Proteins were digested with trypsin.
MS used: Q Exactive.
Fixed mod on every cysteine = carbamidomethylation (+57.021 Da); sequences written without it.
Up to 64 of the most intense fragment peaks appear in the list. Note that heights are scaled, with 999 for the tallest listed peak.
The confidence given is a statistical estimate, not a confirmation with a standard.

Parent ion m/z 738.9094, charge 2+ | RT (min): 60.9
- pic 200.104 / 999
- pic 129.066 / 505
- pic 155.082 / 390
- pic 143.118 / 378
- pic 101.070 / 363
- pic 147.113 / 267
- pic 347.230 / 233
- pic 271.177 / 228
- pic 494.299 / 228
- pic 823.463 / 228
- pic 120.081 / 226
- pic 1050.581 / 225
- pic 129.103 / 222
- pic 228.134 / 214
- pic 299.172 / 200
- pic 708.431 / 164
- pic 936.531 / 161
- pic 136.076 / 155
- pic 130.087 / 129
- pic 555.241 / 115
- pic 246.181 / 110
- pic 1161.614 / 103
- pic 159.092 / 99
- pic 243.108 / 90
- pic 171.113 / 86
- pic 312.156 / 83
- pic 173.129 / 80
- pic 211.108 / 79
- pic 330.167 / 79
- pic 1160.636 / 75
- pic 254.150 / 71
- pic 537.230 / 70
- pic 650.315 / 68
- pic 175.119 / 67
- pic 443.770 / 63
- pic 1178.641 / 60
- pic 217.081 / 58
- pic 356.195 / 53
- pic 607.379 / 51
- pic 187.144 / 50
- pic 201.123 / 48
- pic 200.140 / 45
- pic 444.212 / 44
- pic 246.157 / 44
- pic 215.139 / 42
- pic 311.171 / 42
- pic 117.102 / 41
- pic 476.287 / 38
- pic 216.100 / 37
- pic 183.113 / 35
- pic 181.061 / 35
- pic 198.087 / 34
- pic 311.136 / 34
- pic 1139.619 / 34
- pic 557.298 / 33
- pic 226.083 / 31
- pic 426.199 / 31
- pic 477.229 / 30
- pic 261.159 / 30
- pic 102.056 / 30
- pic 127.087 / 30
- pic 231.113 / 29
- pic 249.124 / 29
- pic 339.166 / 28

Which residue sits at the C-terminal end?
Lysine [K].

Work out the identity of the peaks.
y1 = 147.113; y2 = 246.181; y3 = 347.230; y4 = 494.299; y5 = 607.379; y6 = 708.431; y7 = 823.463; y8 = 936.531; y9 = 1050.581; y10 = 1178.641; b2 = 129.066; b3 = 200.104; b4 = 299.172; y1-H2O = 129.103; y1-NH3 = 130.087; y4-H2O = 476.287; y10-H2O = 1160.636; y10-NH3 = 1161.614; a2 = 101.070; a4 = 271.177; internal AV-CO = 143.118; internal AV = 171.113; internal TV-CO = 173.129; internal TV-H2O = 183.113; internal TL-CO = 187.144; internal VQ-CO = 200.140; internal TV = 201.123; internal TL = 215.139; internal DT = 217.081; internal VQ = 228.134; internal FT-H2O = 231.113; internal QN = 243.108; internal FT = 249.124; internal LF = 261.159; internal LDT-H2O = 312.156; internal LDT = 330.167; internal QNL = 356.195; internal NLDT = 444.212; imm(F) = 120.081

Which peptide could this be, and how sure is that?
1. GAAVQNLDTLFTVK, almost certain

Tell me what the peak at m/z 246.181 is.
For m/z 246.181, the assignment is y2: the last 2 residues (VK), charge 1+.